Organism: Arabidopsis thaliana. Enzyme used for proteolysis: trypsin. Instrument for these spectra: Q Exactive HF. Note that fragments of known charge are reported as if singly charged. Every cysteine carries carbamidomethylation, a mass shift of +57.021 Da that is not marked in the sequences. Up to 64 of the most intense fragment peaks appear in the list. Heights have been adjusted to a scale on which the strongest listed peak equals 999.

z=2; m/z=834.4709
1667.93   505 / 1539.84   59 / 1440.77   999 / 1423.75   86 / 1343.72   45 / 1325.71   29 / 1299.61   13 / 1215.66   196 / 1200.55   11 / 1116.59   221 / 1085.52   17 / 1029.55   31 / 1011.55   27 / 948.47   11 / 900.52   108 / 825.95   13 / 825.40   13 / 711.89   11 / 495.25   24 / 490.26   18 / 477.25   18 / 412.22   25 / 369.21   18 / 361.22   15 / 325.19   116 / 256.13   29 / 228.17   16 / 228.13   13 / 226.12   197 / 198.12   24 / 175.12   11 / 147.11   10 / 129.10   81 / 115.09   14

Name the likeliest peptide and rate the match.
KVPQVST(fo)PTLVEVSR
Confidence: 90%

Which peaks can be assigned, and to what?
175.12  y(1)
361.22  y(3)
490.26  y(4)
900.52  y(8)
1029.55  y(9)
1116.59  y(10)
1215.66  y(11)
1343.72  y(12)
1440.77  y(13)
1539.84  y(14)
228.17  b(2)
1011.55  y(9)-H2O
1325.71  y(12)-H2O
1423.75  y(13)-NH3
711.89  y(13)-H2O²⁺
1667.93  p
198.12  int PQ-CO
226.12  int PQ
228.13  int QV
325.19  int VPQ
412.22  int PQVS

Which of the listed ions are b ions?
b2.

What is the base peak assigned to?
The m/z 1440.77 peak is y(13), meaning the last 13 residues (PQVSTPTLVEVSR), charge 1+.

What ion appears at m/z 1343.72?
m/z 1343.72 = y(12); the last 12 residues (QVSTPTLVEVSR), charge 1+.